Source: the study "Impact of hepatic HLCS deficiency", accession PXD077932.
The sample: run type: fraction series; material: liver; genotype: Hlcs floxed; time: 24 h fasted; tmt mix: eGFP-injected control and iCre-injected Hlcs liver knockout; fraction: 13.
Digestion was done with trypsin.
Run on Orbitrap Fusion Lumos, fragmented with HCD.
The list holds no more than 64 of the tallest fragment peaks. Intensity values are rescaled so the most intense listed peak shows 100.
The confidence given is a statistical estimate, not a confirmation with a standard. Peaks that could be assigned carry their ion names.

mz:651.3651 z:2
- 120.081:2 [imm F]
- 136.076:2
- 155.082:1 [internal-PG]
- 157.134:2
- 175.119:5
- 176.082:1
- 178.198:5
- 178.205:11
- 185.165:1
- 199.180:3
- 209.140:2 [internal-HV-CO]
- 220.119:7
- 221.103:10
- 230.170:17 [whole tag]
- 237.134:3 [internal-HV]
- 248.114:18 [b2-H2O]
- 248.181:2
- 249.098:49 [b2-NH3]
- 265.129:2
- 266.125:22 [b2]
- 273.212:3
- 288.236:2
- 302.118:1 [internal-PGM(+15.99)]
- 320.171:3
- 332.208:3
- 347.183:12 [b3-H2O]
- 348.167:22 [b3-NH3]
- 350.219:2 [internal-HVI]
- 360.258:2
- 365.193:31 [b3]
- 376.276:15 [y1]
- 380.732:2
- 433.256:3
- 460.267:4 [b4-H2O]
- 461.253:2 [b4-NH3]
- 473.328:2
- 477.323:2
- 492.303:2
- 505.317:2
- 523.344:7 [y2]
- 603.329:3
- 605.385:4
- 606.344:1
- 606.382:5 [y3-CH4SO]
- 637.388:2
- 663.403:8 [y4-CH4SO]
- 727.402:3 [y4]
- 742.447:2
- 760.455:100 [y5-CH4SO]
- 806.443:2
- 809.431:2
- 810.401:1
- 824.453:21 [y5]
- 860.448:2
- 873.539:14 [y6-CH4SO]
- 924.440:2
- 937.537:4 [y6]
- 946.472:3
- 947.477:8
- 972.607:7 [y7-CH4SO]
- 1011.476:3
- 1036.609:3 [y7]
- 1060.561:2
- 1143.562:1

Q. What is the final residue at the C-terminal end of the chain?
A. The residue is lysine (K).

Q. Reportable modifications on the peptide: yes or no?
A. Yes, record oxidation on M7 and a TMT 6/10/11-plex tag on K9.

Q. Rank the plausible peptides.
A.
* QHVIPGM(+15.99)FK(+229.16) (near certain, 98%)

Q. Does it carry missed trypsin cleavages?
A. None were missed.